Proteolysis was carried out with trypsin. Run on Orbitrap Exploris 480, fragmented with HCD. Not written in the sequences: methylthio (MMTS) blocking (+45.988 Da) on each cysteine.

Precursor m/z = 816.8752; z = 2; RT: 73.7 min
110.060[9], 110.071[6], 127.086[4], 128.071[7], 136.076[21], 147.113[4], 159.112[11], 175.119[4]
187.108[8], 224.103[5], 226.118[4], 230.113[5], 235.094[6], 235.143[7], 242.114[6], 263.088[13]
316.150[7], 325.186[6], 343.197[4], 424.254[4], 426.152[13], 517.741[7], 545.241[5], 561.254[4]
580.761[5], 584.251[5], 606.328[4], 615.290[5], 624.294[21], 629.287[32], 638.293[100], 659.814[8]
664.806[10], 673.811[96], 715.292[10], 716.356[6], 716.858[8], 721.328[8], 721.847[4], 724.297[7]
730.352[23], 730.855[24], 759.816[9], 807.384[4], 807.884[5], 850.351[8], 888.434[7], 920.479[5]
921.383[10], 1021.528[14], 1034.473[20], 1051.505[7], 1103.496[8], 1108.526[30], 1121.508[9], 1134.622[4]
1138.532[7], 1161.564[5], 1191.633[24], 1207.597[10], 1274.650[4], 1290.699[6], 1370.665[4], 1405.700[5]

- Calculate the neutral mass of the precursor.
  1631.736 Da, calculated as (m/z − 1.00728) × 2.

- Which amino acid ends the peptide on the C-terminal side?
  Lysine (K).

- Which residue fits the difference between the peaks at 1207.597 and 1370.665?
  Difference 163.068, in line with tyrosine (Y) (residue mass 163.063).

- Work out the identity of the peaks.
  y1 147.113 | y7 888.434 | y8 1051.505 | y9 1108.526 | y10 1207.597 | y11 1370.665 | b2 263.088 | b3 426.152 | y8-NH3 1034.473 | y8-NH3²⁺ 517.741 | a2 235.094 | imm(Y) 136.076

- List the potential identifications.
  LCYVGYNIEQEQK
Posterior probability: 0.99
Other contenders: none found
Another precursor seems to contribute: GALTVGITNTVGSSISR, 2+, precursor 816.95. Ions: y1 175.119 | b4 343.197 | y9 920.479 | y10 1021.528 | y12 1191.633 | y13 1290.699